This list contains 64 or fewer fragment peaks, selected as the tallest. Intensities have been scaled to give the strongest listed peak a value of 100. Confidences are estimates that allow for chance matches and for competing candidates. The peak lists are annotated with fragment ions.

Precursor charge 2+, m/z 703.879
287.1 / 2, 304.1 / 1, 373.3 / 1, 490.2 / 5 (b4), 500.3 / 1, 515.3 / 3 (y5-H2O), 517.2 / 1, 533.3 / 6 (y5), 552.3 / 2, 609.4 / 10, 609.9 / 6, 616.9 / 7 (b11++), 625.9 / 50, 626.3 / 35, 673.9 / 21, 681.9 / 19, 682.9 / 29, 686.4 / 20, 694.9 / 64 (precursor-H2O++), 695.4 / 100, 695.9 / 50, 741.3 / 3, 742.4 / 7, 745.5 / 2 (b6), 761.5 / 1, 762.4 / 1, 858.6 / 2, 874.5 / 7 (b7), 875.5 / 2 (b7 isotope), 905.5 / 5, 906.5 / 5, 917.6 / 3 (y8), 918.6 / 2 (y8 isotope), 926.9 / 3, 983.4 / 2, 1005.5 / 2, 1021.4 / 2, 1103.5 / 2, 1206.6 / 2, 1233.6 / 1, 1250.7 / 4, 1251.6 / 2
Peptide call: FRGERVETTVGR
Match probability: 98%
Chemical formula: C59H99N21O19 | Calculated monoisotopic mass: 1405.7426 Da | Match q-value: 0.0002 | From protein: DNA-directed RNA polymerase subunit beta' (rpoC, A0A1E7YXM4) | Location: 552-563 | Taxon: Acidithiobacillus caldus | Observed mass: 1405.743 Da

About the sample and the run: Sample species: Acidithiobacillus caldus. Sample details: material: planktonic cells. Protease for the digest: trypsin. Spectra were acquired on LTQ Orbitrap Elite. Low-resolution MS/MS; allow 0.5 m/z on fragment masses.